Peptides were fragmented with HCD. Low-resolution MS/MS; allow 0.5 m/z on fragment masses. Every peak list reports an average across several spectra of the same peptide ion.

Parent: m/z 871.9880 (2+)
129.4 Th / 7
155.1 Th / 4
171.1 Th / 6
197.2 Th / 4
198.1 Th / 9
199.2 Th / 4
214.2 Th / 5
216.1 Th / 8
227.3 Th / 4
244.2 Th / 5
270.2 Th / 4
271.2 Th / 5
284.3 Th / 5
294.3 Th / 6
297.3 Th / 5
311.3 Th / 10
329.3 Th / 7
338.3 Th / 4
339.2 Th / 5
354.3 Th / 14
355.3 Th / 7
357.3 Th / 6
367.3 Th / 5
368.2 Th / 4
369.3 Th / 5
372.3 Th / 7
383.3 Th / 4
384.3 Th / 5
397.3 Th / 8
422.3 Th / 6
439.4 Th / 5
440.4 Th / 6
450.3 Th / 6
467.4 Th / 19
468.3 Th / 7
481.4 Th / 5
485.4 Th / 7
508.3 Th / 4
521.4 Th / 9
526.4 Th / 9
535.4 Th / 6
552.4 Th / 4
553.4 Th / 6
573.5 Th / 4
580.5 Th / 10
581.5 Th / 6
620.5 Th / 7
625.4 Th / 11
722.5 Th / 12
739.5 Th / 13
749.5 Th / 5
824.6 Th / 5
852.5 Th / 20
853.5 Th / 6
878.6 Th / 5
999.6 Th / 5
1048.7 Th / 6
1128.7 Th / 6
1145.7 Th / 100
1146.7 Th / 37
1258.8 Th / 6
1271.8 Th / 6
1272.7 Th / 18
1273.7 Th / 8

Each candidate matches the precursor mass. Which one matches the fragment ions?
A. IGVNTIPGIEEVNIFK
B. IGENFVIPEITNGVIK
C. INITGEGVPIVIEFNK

(A)
Ion matches (b and y): 13 for A, 4 for B and 1 for C.

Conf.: 0.99
Matched peaks:
1145.7: y10
1146.7: y10 M+1
467.4: b5-H2O
580.5: b6-H2O
521.4: y4
620.5: y5
485.4: b5
294.3: y2
1048.7: y9
1128.7: y10-NH3
1258.8: y11
171.1: b2
367.3: b4-NH3
384.3: b4
878.6: y7
749.5: y6
270.2: b3
573.5: y10 2+